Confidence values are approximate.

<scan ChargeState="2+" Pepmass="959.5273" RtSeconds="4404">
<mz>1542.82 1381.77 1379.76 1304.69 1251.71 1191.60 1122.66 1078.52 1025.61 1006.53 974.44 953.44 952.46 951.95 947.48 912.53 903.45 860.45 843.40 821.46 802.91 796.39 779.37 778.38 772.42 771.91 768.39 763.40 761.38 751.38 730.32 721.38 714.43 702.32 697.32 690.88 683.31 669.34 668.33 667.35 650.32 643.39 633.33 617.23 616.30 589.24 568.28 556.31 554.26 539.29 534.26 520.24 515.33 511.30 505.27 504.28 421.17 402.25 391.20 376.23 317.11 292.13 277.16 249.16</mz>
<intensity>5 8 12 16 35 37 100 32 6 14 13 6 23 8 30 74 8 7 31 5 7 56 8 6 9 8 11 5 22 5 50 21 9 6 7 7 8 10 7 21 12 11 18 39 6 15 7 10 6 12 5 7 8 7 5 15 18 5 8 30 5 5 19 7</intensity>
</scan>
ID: YLVYQEPIPTAQLVQR
Assignment confidence: high
Formula: C89H140N22O25 | Share of listed intensity explained: 53% | Bonds covered: 11 of 15 | Protein match: Proteasome subunit alpha type-2 (PSMA2, P25787) | Cleavage: one end was not made by the enzyme | Stretches of unproven order: Y1-L2, P9-T10, V14-R16
Fragment assignments: 249.16: a(2), 277.16: b(2), 292.13: internal YQ, 376.23: b(3), 391.20: internal VYQ, 402.25: y(3), 421.17: internal YQE, 504.28: internal LVYQ, 511.30: a(4), 515.33: y(4), 520.24: internal VYQE, 539.29: b(4), 643.39: y(5), 650.32: b(5)-NH3, 667.35: b(5), 714.43: y(6), 763.40: y(13)-NH3 2+, 768.39: a(6), 771.91: y(13) 2+, 772.42: y(13) 2+ 13C, 778.38: b(6)-H2O, 779.37: b(6)-NH3, 796.39: b(6), 821.46: y(14) 2+, 912.53: y(8), 1006.53: b(8), 1025.61: y(9), 1122.66: y(10), 1251.71: y(11), 1379.76: y(12), 1542.82: y(13)

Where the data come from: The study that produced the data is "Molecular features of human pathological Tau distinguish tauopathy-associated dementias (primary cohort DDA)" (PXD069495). Species: Homo sapiens. The proteins had been digested by trypsin. Instrument = timsTOF Pro.